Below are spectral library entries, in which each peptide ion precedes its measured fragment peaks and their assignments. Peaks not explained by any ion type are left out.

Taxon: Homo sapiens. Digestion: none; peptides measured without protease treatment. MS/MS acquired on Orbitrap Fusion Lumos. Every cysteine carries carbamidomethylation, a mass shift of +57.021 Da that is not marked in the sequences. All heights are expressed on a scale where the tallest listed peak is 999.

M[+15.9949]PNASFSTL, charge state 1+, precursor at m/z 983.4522
120.081, int 368 (immonium F)
181.097, int 357 (b2-CH4SO)
217.100, int 227 (a2)
233.149, int 172 (y2)
245.095, int 999 (b2)
283.139, int 649 (internal PNA)
295.139, int 419 (b3-CH4SO)
359.137, int 636 (b3)
366.176, int 599 (b4-CH4SO)
370.171, int 270 (internal PNAS)
402.179, int 311 (a4)
412.164, int 346 (b4-H2O)
413.147, int 152 (b4-NH3)
430.174, int 849 (b4)
453.208, int 401 (b5-CH4SO)
499.195, int 494 (b5-H2O)
500.180, int 144 (b5-NH3)
517.205, int 440 (b5)
600.276, int 206 (b6-CH4SO)
636.280, int 145 (a6)
646.264, int 237 (b6-H2O)
664.277, int 124 (b6)
687.308, int 167 (b7-CH4SO)
733.293, int 115 (b7-H2O)
836.417, int 151 (y8)
919.452, int 488 (prec-CH4SO)
Est. probability: 99%